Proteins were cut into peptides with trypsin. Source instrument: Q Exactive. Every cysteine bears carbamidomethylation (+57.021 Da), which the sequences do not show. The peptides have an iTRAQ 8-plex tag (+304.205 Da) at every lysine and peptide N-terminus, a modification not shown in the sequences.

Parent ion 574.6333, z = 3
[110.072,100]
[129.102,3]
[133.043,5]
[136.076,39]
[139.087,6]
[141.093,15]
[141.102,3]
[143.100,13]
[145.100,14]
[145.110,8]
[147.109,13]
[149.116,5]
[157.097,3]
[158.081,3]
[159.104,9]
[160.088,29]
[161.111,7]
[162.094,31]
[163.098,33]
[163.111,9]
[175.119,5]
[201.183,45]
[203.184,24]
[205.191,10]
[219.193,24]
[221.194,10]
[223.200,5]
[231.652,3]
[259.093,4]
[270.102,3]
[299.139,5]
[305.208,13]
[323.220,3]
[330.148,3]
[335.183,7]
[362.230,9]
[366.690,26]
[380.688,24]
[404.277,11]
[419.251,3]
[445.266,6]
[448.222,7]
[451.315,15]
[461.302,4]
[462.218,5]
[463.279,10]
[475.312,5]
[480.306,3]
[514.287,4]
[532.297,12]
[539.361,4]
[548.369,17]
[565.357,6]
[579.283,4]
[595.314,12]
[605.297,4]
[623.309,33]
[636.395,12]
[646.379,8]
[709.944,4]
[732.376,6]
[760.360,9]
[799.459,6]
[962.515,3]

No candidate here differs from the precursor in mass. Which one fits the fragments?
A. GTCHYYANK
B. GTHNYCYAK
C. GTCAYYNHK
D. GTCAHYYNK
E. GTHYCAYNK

Option A.

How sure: 99%
Ions assigned: y1 (451.32), y2 (565.36), y3 (636.40), y4 (799.46), y5 (962.52), b1 (362.23), b2 (463.28), b3 (623.31), b4 (760.36), b4^2+ (380.69), b5^2+ (462.22), b2-18 (445.27), b3-18 (605.30), a3 (595.31), a4 (732.38), immonium H (110.07), immonium C(cam) (133.04), immonium Y (136.08), cleaved tag (305.21)